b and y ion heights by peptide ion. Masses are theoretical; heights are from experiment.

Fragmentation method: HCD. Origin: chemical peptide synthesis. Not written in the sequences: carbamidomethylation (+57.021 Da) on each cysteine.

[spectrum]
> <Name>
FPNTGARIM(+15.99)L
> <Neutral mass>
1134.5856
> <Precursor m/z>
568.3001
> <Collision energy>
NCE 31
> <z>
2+
mz,relative abundance,label
132.102,90,y1
245.128,200,b2
279.137,70,y2
359.171,60,b3
460.219,30,b4
494.766,1000,y9++
502.753,130,b9++
548.323,60,y4
619.360,90,y5
676.381,490,y6
777.429,590,y7
891.472,980,y8
988.524,270,y9

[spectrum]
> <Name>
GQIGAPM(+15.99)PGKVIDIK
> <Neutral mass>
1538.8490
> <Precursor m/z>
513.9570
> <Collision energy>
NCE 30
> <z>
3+
mz,relative abundance,label
147.113,140,y1
186.087,860,b2
260.197,560,y2
299.171,50,b3
375.224,50,y3
435.276,50,y8++
488.308,30,y4
508.794,40,y9++
557.320,1000,y10++
587.376,30,y5
592.839,100,y11++
621.350,410,y12++
677.892,280,y13++
869.545,500,y8
1016.581,30,y9
1113.634,30,y10

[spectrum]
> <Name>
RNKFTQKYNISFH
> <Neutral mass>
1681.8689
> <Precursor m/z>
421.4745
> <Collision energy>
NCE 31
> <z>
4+
mz,relative abundance,label
156.077,1000,y1
252.134,20,y4++
271.151,90,b2
273.661,140,b4++
303.145,170,y2
324.185,20,b5++
356.198,30,b8+++
388.214,30,b6++
390.177,440,y3
394.212,20,b9+++
399.246,300,b3
452.262,100,b7++
454.735,60,y7++
460.918,10,b11+++
503.261,150,y4
518.764,20,y8++
533.793,170,b8++
546.315,40,b4
569.288,120,y9++
590.815,120,b9++
617.304,90,y5
642.822,30,y10++
647.362,20,b5
690.873,30,b11++
775.421,30,b6
780.367,70,y6
908.462,50,y7

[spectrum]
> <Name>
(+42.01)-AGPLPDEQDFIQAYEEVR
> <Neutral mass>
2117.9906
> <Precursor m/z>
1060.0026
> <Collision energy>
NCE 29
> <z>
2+
mz,relative abundance,label
175.119,260,y1
268.129,720,b3
274.187,140,y2
381.213,140,b4
403.230,120,y3
532.273,250,y4
695.336,330,y5
766.373,310,y6
869.900,1000,y14++
894.432,540,y7
974.968,90,y16++
1003.479,400,y17++
1007.516,260,y8
1112.490,50,b10
1154.584,200,y9
1269.611,210,y10
1397.670,160,y11
1526.712,70,y12
1738.792,310,y14

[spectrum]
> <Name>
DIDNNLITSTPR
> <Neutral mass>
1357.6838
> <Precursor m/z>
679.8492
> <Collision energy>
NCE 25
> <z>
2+
mz,relative abundance,label
175.119,20,y1
229.118,190,b2
272.172,280,y2
344.145,60,b3
373.219,190,y3
458.188,40,b4
460.251,260,y4
561.299,1000,y5
565.794,30,y10++
572.231,170,b5
674.383,880,y6
685.315,290,b6
787.467,280,y7
798.399,80,b7
899.447,30,b8
901.510,180,y8
986.479,10,b9
1015.553,140,y9
1087.527,10,b10
1130.580,370,y10

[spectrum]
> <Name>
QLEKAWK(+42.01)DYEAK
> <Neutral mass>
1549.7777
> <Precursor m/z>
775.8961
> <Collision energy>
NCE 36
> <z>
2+
mz,relative abundance,label
147.113,580,y1
218.150,1000,y2
242.150,360,b2
347.193,170,y3
371.193,240,b3
510.256,590,y4
570.325,50,b5
590.803,50,y9++
625.283,400,y5
756.404,60,b6
795.388,460,y6
981.468,600,y7
1041.536,50,b8
1052.505,580,y8
1180.600,230,y9
1309.642,150,y10

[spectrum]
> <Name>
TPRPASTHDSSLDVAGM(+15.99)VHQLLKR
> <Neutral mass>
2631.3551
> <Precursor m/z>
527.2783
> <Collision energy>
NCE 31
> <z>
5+
mz,relative abundance,label
175.119,130,y1
199.108,20,b2
303.214,30,y2
355.209,40,b3
366.546,20,y9+++
390.225,50,y10+++
397.753,90,y6++
416.298,30,y3
423.248,10,y11+++
424.722,30,b8++
447.288,50,y7++
455.885,30,b13+++
482.236,140,b9++
520.805,50,y8++
523.299,20,b5
525.752,110,b10++
529.382,60,y4
549.316,440,y9++
569.268,320,b11++
584.835,580,y10++
610.331,20,b6
625.810,70,b12++
634.369,90,y11++
657.441,90,y5
683.323,1000,b13++
691.882,80,y12++
711.378,30,b7
732.857,80,b14++
794.500,90,y6
835.456,10,y15++
848.437,20,b8
893.568,30,y7

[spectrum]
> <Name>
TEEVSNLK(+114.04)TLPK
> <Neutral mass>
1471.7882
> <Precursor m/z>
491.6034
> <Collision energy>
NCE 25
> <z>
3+
mz,relative abundance,label
147.113,110,y1
231.098,760,b2
244.166,1000,y2
350.721,70,y5++
357.250,160,y3
360.140,230,b3
407.263,160,y6++
458.297,560,y4
459.209,120,b4
464.285,80,y7++
507.801,250,y8++
546.241,50,b5
557.335,200,y9++
558.780,10,b9++
621.856,560,y10++
660.284,80,b6
686.378,150,y11++
700.435,500,y5
773.368,100,b7
813.519,130,y6
927.562,80,y7
1014.594,240,y8
1113.663,20,y9
1116.553,20,b9

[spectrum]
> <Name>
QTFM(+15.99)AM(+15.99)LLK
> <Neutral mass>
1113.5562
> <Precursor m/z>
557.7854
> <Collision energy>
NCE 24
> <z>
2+
mz,relative abundance,label
147.113,740,y1
230.114,320,b2
260.197,370,y2
369.698,90,y6++
373.281,330,y3
377.182,30,b3
443.232,670,y7++
493.756,100,y8++
520.316,370,y4
591.353,1000,y5
738.389,550,y6
855.374,30,b7
885.457,810,y7
968.458,70,b8
986.505,170,y8

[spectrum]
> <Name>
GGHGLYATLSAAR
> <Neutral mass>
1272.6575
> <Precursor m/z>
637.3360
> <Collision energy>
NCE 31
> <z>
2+
mz,relative abundance,label
175.119,217,y1
246.156,33,y2
252.109,543,b3
309.131,543,b4
317.193,54,y3
404.225,109,y4
422.215,543,b5
517.309,109,y5
580.315,826,y11++
585.278,239,b6
608.825,65,y12++
618.357,293,y6
656.315,87,b7
689.394,511,y7
757.363,22,b8
852.457,967,y8
870.447,33,b9
957.479,22,b10
965.541,326,y9
1022.563,1000,y10
1099.553,22,b12

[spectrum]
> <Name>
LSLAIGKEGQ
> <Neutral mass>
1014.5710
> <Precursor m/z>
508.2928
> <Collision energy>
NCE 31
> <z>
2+
mz,relative abundance,label
147.076,60,y1
201.123,370,b2
204.098,30,y2
314.207,170,b3
316.174,100,y6++
333.140,30,y3
385.245,320,b4
408.235,50,y8++
461.235,110,y4
498.329,20,b5
518.257,1000,y5
631.341,870,y6
702.378,770,y7
812.488,20,b8
815.462,270,y8
869.509,30,b9
902.494,240,y9

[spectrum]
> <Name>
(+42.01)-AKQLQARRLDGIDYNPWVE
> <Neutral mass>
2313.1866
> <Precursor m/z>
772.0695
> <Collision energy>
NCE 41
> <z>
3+
mz,relative abundance,label
148.060,130,y1
242.150,60,b2
247.129,100,y2
370.208,50,b3
483.293,30,b4
497.799,30,b8++
611.854,510,b10++
640.365,70,b11++
696.907,50,b12++
754.421,1000,b13++
835.952,110,b14++
892.974,500,b15++
941.500,30,b16++